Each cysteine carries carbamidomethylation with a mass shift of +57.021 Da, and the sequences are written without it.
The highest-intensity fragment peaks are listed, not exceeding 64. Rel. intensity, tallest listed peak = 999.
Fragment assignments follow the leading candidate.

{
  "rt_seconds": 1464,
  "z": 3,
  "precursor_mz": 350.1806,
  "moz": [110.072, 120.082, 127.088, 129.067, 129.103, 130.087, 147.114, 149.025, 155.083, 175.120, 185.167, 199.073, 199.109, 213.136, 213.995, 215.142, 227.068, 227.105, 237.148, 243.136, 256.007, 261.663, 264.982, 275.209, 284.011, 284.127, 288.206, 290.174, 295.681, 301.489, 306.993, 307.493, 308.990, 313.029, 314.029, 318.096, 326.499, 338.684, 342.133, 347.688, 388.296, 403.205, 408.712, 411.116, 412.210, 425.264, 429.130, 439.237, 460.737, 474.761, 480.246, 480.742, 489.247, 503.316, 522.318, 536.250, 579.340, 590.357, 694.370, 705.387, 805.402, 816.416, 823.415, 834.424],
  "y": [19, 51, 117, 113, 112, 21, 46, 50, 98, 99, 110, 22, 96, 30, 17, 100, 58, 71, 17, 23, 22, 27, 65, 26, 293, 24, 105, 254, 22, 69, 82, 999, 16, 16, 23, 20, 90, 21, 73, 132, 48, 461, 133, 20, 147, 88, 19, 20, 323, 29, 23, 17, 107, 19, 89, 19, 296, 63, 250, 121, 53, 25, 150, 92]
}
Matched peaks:
110.072 → H immonium
127.088 → GP-CO internal
129.067 → b2
155.083 → GP internal
175.120 → y1
199.109 → PE-CO internal
213.136 → y3 2+
227.105 → PE internal
261.663 → y4 2+
284.127 → GPE internal
288.206 → y2
290.174 → y5 2+
307.493 → y8 3+
326.499 → y9 3+
338.684 → y6-H2O 2+
342.133 → PED internal
347.688 → y6 2+
403.205 → y7-H2O 2+
412.210 → y7 2+
425.264 → y3
460.737 → y8 2+
480.246 → y9-H2O 2+
489.247 → y9 2+
522.318 → y4
579.340 → y5
694.370 → y6
805.402 → y7-H2O
823.415 → y7
Candidate peptides: {"AGPEDGPHLR": "99%"}
Modifications: none | Share of listed intensity explained: 70% | Bond coverage: 9 of 9 | From protein: TBC1 domain family member 25 (TBC1D25, Q3MII6)

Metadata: The sample was taken from Homo sapiens. Ion dissociation was performed by HCD.